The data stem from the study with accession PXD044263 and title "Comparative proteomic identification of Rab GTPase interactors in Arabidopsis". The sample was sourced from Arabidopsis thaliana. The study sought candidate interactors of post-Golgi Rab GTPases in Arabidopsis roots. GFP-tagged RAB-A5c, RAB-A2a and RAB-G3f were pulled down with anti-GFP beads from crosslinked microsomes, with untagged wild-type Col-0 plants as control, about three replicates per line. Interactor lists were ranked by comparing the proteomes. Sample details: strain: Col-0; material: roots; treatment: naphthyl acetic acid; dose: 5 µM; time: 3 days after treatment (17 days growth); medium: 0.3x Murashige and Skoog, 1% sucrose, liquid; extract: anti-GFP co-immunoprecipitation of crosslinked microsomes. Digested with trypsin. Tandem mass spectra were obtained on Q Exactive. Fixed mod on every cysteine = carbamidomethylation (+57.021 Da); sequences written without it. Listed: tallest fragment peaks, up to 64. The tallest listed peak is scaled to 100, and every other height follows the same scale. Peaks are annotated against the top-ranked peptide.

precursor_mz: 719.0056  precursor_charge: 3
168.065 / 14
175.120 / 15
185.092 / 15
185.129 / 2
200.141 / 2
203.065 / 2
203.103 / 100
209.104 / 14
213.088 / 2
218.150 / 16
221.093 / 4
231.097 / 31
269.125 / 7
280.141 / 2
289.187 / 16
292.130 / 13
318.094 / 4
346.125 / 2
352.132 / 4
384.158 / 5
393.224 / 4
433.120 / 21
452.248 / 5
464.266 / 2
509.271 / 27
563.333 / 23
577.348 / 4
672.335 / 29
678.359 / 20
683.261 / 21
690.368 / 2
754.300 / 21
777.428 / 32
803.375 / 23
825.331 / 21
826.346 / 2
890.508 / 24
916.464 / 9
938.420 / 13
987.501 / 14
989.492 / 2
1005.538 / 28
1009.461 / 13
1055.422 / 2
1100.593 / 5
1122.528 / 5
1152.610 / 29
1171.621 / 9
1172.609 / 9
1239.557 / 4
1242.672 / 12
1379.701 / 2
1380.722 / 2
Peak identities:
mz,ion
218.150,y(2) +AK
289.187,y(3) +A
452.248,y(4) +Y
509.271,y(5) +G
672.335,y(6) +Y
803.375,y(7) +M
916.464,y(8) +L
987.501,y(9) +A
1100.593,y(10) +L
1171.621,y(11) +A
1242.672,y(12) +A
1379.701,y(13) +H
690.368,y(13)²⁺
231.097,b(2) +TE
346.125,b(3) +D
1055.422,b(10)
1239.557,b(12) +LA
200.141,y(2)-H2O
213.088,b(2)-H2O
203.103,a(2)
185.129,int(AL)
203.065,int(DS)
209.104,int(HA)
221.093,int(YG)
280.141,int(HAA)
292.130,int(GYA)
318.094,int(DSD)
352.132,int(MYG)
384.158,int(YGY)
393.224,int(IHAA)
433.120,int(DSDD)
Proposed sequence: TEDSDDIHAALALMYGYAAK
Assignment confidence: 0.99
Other candidates: -
PTMs: none
Calculated mass: 2153.9939 Da
Mass error: +0.5 ppm
Intensity explained: 55%
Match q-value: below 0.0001
Measured neutral mass: 2153.995 Da
Stretches of unproven order: T1-E2, S4-I7, A19-K20